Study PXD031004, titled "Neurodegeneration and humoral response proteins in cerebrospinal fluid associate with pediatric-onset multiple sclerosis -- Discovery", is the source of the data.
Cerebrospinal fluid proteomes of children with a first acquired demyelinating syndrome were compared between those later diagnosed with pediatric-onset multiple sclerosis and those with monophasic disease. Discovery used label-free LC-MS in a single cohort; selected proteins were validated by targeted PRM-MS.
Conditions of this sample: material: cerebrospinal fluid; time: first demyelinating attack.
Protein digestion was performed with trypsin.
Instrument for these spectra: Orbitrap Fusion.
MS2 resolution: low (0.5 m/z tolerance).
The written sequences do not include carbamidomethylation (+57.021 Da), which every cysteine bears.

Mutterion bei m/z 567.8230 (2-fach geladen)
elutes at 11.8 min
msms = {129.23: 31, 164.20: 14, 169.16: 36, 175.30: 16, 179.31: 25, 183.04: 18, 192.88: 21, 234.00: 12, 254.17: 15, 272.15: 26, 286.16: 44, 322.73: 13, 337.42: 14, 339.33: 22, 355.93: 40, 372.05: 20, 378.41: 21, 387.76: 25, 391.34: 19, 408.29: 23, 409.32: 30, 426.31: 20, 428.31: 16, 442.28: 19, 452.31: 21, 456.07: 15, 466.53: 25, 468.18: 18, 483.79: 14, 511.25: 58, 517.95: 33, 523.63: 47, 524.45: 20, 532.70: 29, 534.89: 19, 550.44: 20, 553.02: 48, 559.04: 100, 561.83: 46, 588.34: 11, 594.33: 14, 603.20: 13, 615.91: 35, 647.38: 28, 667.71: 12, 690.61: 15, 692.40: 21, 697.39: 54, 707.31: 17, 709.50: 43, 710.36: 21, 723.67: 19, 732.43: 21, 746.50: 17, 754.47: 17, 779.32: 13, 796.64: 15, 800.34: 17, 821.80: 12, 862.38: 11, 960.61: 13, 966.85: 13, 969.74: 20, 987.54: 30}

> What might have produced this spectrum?
* APLGSPSPRPR - 99%

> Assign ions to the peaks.
b2 169.16 | y1 175.30 | a3 or y2-H2O 254.17 | y2 272.15 | b4 339.33 | b5-H2O 408.29 | b5 426.31 | y3 428.31 | prec-H2O(2+) 559.04 | b8 707.31 | y6 709.50 | y6+i 710.36 | y7 796.64 | b10 960.61

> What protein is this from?
A disintegrin and metalloproteinase with thrombospondin motifs 4 (ADAMTS4, O75173), residues 198 to 208.

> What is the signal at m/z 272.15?
The peak at m/z 272.15 comes from y2, that is, the last 2 residues (PR), charge 1+.